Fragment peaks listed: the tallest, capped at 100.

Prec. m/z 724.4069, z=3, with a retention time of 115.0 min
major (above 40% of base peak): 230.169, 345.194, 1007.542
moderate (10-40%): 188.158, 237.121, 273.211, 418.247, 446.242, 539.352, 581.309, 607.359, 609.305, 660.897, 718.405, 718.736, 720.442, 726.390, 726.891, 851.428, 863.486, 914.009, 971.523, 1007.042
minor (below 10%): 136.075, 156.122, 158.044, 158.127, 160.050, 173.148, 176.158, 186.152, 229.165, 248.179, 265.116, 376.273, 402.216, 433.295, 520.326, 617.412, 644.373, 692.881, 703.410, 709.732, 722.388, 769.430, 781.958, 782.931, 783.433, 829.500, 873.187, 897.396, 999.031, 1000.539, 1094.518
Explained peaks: imm Y 136.075 | whole tag 230.169 | internal TY-CO 237.121 | internal TY 265.116 | b1 345.194 | y1 376.273 | a2 418.247 | y2 433.295 | b2 446.242 | y3 520.326 | y6++ 539.352 | a3 581.309 | y4 607.359 | b3 609.305 | y8++ 660.897 | y5-NH3 703.410 | precursor-H2O+++ 718.405 | precursor-NH3+++ 718.736 | y5 720.442 | b4 722.388 | b8++ 726.390 | b8++ 13C 726.891 | y10++ 781.958 | b9++ 782.931 | b9++ 13C 783.433 | b5 851.428 | y11++ 863.486 | y12++ 914.009 | b7 1094.518
First choice: [+229.1629]-DTYLENEK[+229.1629]LSSGK[+229.1629]
Probability: 0.50
Next best: [+229.1629]-DTYIENEK[+229.1629]LSSGK[+229.1629] 0.50
I/L variants: identical fragment masses.
Precursor neutral mass: 2170.199 Da

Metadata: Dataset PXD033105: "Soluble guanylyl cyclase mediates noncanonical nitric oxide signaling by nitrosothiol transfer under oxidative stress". Species in the dataset: Mus musculus and Rattus norvegicus. The study asks how soluble guanylyl cyclase (GC1) alpha subunit transfers nitrosothiols to other proteins (transnitrosation) under oxidative stress, including to oxidized thioredoxin 1 and RhoA. Cysteine S-nitrosation targets were identified by TMT-labelled quantitative proteomics with biotin-switch enrichment of modified peptides. Proteolysis was carried out with trypsin. Instrument | Q Exactive HF.